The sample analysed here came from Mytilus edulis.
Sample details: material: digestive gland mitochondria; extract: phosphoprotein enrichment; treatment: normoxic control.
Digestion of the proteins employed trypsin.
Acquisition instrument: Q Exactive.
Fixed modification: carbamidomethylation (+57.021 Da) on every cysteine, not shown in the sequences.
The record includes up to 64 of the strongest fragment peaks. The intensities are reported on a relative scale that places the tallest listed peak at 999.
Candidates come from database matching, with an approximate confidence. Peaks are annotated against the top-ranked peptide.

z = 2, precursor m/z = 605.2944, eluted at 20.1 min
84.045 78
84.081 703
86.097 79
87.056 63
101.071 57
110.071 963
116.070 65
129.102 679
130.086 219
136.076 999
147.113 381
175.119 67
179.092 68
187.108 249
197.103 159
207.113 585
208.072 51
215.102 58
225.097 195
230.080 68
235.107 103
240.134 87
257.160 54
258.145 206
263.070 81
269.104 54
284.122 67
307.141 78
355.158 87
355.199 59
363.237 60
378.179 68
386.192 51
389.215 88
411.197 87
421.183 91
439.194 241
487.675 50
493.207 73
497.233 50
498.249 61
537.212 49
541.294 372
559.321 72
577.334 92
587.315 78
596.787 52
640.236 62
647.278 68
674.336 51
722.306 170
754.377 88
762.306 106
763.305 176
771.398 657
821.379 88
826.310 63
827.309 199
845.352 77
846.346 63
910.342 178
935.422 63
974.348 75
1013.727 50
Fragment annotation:
147.113: y1
389.215: y3
559.321: y5
771.398: y7
498.249: y9^2
215.102: b2
439.194: b4
722.306: b7
821.379: b8
411.197: b8^2
935.422: b9
129.102: y1-H2O
130.086: y1-NH3
257.160: y2-H2O
258.145: y2-NH3
754.377: y7-NH3
284.122: b3-H2O
421.183: b4-H2O
187.108: a2
596.787: precursor-NH3^2
497.233: internal PDAVN
84.045: imm(Q-NH3)
84.081: imm(K-NH3)
87.056: imm(N)
101.071: imm(Q)
110.071: imm(H)
Best candidate: DVSHPDAVNQK
Certainty: very high, 99%
Mass error: -3.6 ppm
Bond coverage: 7 of 10
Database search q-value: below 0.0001
Order taken from the database: D1-V2, S3-H4, P5-D6